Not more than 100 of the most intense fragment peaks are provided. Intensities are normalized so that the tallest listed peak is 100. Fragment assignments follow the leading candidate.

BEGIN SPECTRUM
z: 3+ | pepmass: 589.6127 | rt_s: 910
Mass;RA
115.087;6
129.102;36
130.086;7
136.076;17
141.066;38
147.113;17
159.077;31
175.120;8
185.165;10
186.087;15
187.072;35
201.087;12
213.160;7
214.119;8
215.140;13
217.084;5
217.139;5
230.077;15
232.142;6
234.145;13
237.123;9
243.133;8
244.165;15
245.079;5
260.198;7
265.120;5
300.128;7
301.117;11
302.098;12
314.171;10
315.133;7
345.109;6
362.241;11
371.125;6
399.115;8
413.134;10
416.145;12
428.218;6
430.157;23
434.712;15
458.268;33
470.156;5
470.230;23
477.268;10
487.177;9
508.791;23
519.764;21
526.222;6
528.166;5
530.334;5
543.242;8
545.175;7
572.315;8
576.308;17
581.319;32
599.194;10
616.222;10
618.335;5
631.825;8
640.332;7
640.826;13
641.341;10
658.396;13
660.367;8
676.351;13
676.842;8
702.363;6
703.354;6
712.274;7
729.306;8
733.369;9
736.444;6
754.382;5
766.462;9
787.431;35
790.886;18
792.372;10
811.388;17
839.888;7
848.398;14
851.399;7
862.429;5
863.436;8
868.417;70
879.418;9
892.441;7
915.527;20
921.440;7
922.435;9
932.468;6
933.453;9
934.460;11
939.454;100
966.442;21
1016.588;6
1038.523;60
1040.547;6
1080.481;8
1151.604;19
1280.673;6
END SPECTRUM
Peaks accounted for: 147.113 -> y1, 234.145 -> y2, 362.241 -> y3, 477.268 -> y4, 640.332 -> y5, 754.382 -> y6, 811.388 -> y7, 868.417 -> y8, 434.712 -> y8^2+, 939.454 -> y9, 470.230 -> y9^2+, 1038.523 -> y10, 519.764 -> y10^2+, 1151.604 -> y11, 576.308 -> y11^2+, 640.826 -> y12^2+, 676.351 -> y13^2+, 733.369 -> y14^2+, 790.886 -> y15^2+, 848.398 -> y16^2+, 187.072 -> b2, 302.098 -> b3, 416.145 -> b4, 487.177 -> b5, 616.222 -> b6, 729.306 -> b7, 129.102 -> y1-H2O, 130.086 -> y1-NH3, 851.399 -> y8-NH3, 921.440 -> y9-H2O, 922.435 -> y9-NH3, 631.825 -> y12-H2O^2+, 839.888 -> y16-NH3^2+, 399.115 -> b4-NH3, 470.156 -> b5-NH3, 599.194 -> b6-NH3, 712.274 -> b7-NH3, 159.077 -> a2, 185.165 -> internal IV-CO, 186.087 -> internal NA, 201.087 -> internal AE, 213.160 -> internal IV, 215.140 -> internal EI-CO, 230.077 -> internal DN, 243.133 -> internal EI, 300.128 -> internal AGGN, 301.117 -> internal DNA, 314.171 -> internal AEI, 315.133 -> internal NAE, 430.157 -> internal DNAE, 136.076 -> immonium Y
Leading candidate: ADDNAEIVAGGNYDKSK
Confidence in the match: 0.99
Formula: C73H115N21O30
Mass error: +2.5 ppm
Backbone bonds with an ion: 16 of 16
Protein match: L-glutamate gamma-semialdehyde dehydrogenase (Celly_0635, F0RB68)
Position in protein: 388-404
Species: Cellulophaga lytica
Neutral mass: 1765.816 Da
Order not fixed by the main ion series: none

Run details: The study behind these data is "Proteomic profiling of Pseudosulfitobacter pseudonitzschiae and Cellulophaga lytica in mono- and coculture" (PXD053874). The study covers Cellulophaga lytica and Pseudosulfitobacter pseudonitzschiae. The study examines how coculture on agar affects the proteomes of the marine bacteria Pseudosulfitobacter pseudonitzschiae SW and Cellulophaga lytica PlyA2, which interact through microbial hitchhiking. Monocultures of each strain and cocultures were grown on rich marine agar, with four biological replicate plates per condition, and analysed by label-free shotgun proteomics. Conditions of this sample: material: cells from agar colonies; medium: RMAR agar (1.2% agar). The peptides result from digestion with trypsin. Setup: Orbitrap Exploris 480, HCD.